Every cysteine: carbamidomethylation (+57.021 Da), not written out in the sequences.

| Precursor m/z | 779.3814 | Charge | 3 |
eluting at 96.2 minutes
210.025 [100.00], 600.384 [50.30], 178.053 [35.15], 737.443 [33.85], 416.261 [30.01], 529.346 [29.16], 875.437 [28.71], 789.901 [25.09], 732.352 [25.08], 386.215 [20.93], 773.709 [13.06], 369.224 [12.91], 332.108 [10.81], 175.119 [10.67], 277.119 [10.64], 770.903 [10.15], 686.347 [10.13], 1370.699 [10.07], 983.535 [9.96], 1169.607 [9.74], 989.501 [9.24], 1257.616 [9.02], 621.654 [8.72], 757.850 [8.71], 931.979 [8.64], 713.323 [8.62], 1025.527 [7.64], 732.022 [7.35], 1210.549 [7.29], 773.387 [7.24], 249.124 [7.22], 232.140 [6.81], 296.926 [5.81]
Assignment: AATDDLGNHALMTCQHAIALGR
Assignment confidence: 99%
Mods: only the fixed ones | Chemical formula: C96H158N32O32S2 | Explained intensity: 53% | Backbone bonds with an ion: 15 of 21 | Taxon: Pseudomonas aeruginosa | Residues whose order the peaks leave open: T3-D4, G7-N8, H9-A10, C14-Q15, A19-L20
Interpreted peaks: {"175.119": "y1", "232.140": "y2", "332.108": "TDD internal", "369.224": "y7(2+)", "416.261": "y4", "529.346": "y5", "600.384": "y6", "732.022": "y20(3+)", "737.443": "y7", "773.709": "p-NH3(3+)", "789.901": "y14(2+)", "875.437": "y16(2+)", "931.979": "y17(2+)", "989.501": "y18(2+)", "1025.527": "y9", "1210.549": "b12", "1257.616": "y11", "1370.699": "y12"}

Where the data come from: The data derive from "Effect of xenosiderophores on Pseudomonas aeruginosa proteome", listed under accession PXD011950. Sample source (organism): Pseudomonas aeruginosa PAO1. Recorded for this sample: strain: PAO1; material: cell lysate; medium: iron-starvation medium. The protein sample was treated with trypsin for digestion. Note that the instrument was Q Exactive.